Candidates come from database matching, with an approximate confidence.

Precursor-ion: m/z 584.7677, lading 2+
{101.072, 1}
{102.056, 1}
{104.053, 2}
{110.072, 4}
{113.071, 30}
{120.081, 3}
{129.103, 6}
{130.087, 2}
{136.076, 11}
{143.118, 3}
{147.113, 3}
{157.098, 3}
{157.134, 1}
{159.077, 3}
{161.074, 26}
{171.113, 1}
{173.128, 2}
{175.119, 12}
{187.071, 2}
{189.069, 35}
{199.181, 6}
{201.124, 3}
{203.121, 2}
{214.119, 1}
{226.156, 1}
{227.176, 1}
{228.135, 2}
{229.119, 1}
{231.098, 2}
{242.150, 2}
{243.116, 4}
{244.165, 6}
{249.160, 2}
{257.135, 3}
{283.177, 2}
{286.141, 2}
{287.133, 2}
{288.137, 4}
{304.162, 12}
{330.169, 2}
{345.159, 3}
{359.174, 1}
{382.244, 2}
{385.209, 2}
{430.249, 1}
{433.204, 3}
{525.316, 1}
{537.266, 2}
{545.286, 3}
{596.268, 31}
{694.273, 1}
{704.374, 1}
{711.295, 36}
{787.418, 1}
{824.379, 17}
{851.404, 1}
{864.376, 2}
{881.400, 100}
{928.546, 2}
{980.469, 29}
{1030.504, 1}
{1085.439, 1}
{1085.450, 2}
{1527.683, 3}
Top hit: GMVGLDYEER
Confidence: almost certain
Alternative assignments: none close
Formula: C49H77N13O18S; Calculated monoisotopic mass: 1167.5230 Da; Precursor error: -1.9 ppm; Matched intensity: 76%; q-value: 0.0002; Measured neutral mass: 1167.521 Da
Interpreted peaks:
{101.072, 1} none
{102.056, 1} immonium E
{104.053, 2} immonium M
{110.072, 4} none
{113.071, 30} none
{120.081, 3} none
{129.103, 6} internal VG-CO
{130.087, 2} none
{136.076, 11} immonium Y
{143.118, 3} internal GL-CO
{147.113, 3} none
{157.098, 3} internal VG
{157.134, 1} none
{159.077, 3} none
{161.074, 26} a2
{171.113, 1} internal GL
{173.128, 2} none
{175.119, 12} y1
{187.071, 2} none
{189.069, 35} b2
{199.181, 6} none
{201.124, 3} internal LD-CO
{203.121, 2} none
{214.119, 1} none
{226.156, 1} none
{227.176, 1} none
{228.135, 2} none
{229.119, 1} internal LD
{231.098, 2} none
{242.150, 2} none
{243.116, 4} none
{244.165, 6} none
{249.160, 2} none
{257.135, 3} none
{283.177, 2} none
{286.141, 2} internal GLD
{287.133, 2} y2-NH3
{288.137, 4} b3
{304.162, 12} y2
{330.169, 2} none
{345.159, 3} b4
{359.174, 1} none
{382.244, 2} none
{385.209, 2} internal VGLD
{430.249, 1} none
{433.204, 3} y3
{525.316, 1} none
{537.266, 2} none
{545.286, 3} none
{596.268, 31} y4
{694.273, 1} y5-NH3
{704.374, 1} none
{711.295, 36} y5
{787.418, 1} none
{824.379, 17} y6
{851.404, 1} none
{864.376, 2} y7-NH3
{881.400, 100} y7
{928.546, 2} none
{980.469, 29} y8
{1030.504, 1} none
{1085.439, 1} none
{1085.450, 2} none
{1527.683, 3} none

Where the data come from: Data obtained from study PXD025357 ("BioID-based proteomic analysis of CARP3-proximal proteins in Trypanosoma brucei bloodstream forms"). Organism(s): Trypanosoma brucei. Sample conditions: material: cells; time: bloodstream form. The protease here was trypsin. Instrument: Q Exactive. Fragment peaks have been charge-reduced to 1+ wherever their charge could be determined.